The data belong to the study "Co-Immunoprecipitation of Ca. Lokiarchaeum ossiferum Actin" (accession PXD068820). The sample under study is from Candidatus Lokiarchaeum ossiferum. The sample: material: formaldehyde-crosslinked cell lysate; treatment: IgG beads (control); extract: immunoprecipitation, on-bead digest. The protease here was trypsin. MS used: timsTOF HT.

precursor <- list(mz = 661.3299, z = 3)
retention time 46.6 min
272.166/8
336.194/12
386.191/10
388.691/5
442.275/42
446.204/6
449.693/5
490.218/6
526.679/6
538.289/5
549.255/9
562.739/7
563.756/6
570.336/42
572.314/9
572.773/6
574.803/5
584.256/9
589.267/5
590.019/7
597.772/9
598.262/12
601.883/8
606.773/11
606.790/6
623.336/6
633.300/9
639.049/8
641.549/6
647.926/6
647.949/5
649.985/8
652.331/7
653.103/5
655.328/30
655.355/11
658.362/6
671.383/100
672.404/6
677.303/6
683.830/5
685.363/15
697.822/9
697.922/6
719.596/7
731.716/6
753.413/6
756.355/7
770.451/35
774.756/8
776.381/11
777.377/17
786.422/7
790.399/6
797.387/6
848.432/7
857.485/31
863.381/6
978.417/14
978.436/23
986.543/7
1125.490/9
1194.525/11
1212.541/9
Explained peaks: 272.166 [y2+]; 442.275 [y4+]; 570.336 [y5+]; 671.383 [y6+]; 336.194 [y6++]; 770.451 [y7+]; 857.485 [y8+]; 549.255 [b4+]; 677.303 [b6+]; 776.381 [b7+]; 388.691 [b7++]; 978.436 [b9+]; 1125.490 [b10+]; 1212.541 [b11+]; 606.773 [b11++]; 753.413 [y7-NH3+]; 986.543 [y9-H2O+]; 790.399 [y15-NH3++]; 1194.525 [b11-H2O+]; 597.772 [b11-H2O++]; 697.822 [b13-H2O++]; 655.328 [precursor-H2O+++]
Candidates:
1. TFHYAGVSDFSVTQGLPR (99%)
Modifications: none; Precursor mass error: -0.8 ppm; Share of listed intensity explained: 58%; Bonds covered: 10 of 17; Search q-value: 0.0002; Residues whose order the peaks leave open: T1-Y4, A5-G6, S8-D9, G15-L16, P17-R18